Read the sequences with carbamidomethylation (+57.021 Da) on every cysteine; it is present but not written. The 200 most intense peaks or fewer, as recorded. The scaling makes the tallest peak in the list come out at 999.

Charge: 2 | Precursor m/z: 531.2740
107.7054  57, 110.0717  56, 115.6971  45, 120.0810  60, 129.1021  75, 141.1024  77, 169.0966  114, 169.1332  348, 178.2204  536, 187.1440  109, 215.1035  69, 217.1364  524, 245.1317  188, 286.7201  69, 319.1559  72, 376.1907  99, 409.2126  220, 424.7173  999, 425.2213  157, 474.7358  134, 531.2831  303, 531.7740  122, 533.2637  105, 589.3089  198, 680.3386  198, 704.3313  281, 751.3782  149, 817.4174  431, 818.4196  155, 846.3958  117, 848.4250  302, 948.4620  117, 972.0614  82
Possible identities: {"LMLDGDRNK": "confident, 99%"}
Mods: none | Molecular formula: C43H76N14O15S | Calculated mass: 1060.5335 Da | Precursor error: -0.1 ppm | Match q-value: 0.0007 | Organism: Homo sapiens | Observed mass: 1060.533 Da
Annotated peaks:
589.3089  y(5)
704.3313  y(6)
817.4174  y(7)
409.2126  y(7)++
948.4620  y(8)
474.7358  y(8)++
245.1317  b(2)
129.1021  y(1)-H2O
217.1364  a(2)
818.4196  y(7) M+1

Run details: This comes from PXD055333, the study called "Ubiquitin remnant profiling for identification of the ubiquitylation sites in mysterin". Sample from Homo sapiens. The study maps ubiquitylation sites in the ubiquitin ligase mysterin by ubiquitin remnant (K-ε-GG) profiling. HEK293T cells transiently expressed FLAG-tagged wild-type mysterin or its RING finger, RZ finger, ATPase, or combined mutants, or an empty mock control, each in duplicate. Conditions of this sample: strain: HEK293T; material: cells; genotype: mysterin RING finger and ATPase mutant (H4014N/K2426A/K2775A) overexpression; extract: K-ε-GG ubiquitin remnant peptide enrichment. Digested with trypsin. Spectra were recorded on Orbitrap Fusion Lumos using HCD fragmentation.